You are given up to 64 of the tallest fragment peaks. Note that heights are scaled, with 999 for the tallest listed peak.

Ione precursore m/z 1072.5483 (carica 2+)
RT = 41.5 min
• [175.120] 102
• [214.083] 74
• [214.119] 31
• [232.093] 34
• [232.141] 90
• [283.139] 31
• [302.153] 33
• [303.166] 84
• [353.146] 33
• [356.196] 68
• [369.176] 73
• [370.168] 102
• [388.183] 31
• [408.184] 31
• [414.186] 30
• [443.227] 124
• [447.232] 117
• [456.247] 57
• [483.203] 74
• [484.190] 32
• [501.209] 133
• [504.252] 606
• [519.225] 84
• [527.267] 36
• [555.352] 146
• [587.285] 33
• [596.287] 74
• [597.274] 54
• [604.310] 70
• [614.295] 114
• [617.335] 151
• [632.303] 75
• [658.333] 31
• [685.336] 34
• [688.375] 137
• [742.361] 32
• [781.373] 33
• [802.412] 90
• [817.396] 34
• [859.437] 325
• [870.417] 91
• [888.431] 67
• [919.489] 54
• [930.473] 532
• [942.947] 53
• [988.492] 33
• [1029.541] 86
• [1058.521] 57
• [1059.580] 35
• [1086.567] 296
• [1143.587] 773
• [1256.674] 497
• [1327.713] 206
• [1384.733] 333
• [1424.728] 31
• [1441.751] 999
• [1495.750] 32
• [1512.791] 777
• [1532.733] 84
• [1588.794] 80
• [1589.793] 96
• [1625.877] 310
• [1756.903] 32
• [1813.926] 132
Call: unassigned
Measured neutral mass: 2143.082 Da

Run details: The protein sample was treated with trypsin for digestion. Data acquired on Q Exactive.